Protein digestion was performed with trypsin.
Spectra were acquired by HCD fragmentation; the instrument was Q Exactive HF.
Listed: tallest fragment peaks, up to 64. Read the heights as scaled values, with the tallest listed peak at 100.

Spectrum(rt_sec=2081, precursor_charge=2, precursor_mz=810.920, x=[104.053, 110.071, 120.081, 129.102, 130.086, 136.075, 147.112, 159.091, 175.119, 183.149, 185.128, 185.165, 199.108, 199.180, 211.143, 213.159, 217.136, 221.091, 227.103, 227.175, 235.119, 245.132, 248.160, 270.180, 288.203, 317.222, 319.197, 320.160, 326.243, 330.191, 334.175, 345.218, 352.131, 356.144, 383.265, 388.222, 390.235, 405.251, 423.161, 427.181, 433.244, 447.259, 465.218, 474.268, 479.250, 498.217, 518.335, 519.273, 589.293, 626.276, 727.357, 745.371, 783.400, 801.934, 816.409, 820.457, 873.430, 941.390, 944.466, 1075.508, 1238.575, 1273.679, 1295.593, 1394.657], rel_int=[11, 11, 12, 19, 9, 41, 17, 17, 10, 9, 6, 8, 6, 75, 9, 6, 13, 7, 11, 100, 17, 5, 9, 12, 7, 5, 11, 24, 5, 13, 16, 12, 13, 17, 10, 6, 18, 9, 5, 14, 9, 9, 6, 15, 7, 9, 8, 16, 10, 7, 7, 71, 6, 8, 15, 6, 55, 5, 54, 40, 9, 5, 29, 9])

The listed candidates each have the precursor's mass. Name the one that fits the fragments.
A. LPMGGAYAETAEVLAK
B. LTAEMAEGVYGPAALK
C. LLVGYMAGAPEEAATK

Candidate C: LLVGYMAGAPEEAATK. Per candidate, the matched b and y ions number 2 for A, 1 for B and 16 for C.

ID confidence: secure
Assignments: 104.05 [imm M]; 129.10 [y(1)-18]; 130.09 [y(1)-17]; 136.08 [imm Y]; 147.11 [y(1)]; 185.17 [int. LV-28]; 199.11 [int. PE-28]; 199.18 [a(2)]; 213.16 [int. LV]; 221.09 [int. GY]; 227.10 [int. PE]; 227.18 [b(2)]; 248.16 [y(2)]; 270.18 [int. LVG]; 319.20 [y(3)]; 320.16 [int. VGY]; 326.24 [b(3)]; 352.13 [int. GYM]; 356.14 [int. PEE]; 383.27 [b(4)]; 390.24 [y(4)]; 427.18 [int. APEE]; 433.24 [int. LVGY]; 498.22 [int. PEEAA]; 519.27 [y(5)]; 727.36 [y(7)-18]; 745.37 [y(7)]; 816.41 [y(8)]; 873.43 [y(9)]; 944.47 [y(10)]; 1075.51 [y(11)]; 1238.58 [y(12)]; 1295.59 [y(13)]; 1394.66 [y(14)]